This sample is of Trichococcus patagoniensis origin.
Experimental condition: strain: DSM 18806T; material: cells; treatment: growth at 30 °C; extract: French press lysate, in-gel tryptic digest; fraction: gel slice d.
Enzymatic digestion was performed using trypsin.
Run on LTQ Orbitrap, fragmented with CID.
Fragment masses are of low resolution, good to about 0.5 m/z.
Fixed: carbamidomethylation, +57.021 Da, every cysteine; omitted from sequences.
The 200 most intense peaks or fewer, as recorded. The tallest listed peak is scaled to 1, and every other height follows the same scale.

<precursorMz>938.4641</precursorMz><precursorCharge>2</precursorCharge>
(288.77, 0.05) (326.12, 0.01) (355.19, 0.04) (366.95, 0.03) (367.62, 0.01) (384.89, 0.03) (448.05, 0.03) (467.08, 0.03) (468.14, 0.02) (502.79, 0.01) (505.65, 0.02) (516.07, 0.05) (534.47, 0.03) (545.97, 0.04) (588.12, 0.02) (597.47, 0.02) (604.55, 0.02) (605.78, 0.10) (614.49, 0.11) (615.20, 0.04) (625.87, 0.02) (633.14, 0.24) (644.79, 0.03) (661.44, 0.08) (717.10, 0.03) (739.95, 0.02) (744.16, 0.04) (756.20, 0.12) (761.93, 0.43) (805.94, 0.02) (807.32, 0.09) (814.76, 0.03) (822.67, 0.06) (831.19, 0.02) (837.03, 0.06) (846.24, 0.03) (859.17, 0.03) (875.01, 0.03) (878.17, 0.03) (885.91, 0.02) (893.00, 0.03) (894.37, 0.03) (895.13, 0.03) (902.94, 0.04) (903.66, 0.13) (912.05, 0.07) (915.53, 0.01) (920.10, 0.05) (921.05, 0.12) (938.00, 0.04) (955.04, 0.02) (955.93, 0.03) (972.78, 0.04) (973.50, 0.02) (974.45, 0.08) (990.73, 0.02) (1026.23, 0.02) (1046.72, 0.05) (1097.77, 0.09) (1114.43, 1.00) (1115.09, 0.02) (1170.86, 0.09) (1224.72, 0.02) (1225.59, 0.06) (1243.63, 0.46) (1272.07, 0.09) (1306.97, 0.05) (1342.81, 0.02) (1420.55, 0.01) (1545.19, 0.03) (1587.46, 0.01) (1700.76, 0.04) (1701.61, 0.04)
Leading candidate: AIFSDVEPNPTTDTVNR [very high, 99%]
Modifications: none | Formula: C80H126N22O30 | Theoretical neutral mass: 1874.9010 Da | Mass error: +6.7 ppm | Explained intensity: 52% | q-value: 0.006 | From protein: Aldehyde-alcohol dehydrogenase (C8U37_1337, A0A2T5I843) | Location: 520-536 | Organism: Trichococcus patagoniensis | Stretches of unproven order: F3-V6, P10-N16
What each peak is:
1114.43 → y10
1243.63 → y11
761.93 → b7
633.14 → b6
903.66 → y8
1225.59 → y11-H2O
516.07 → b5-H2O
744.16 → b7-H2O
902.94 → y16 2+
1701.61 → b16
615.20 → b6-H2O
846.24 → y15 2+
859.17 → b8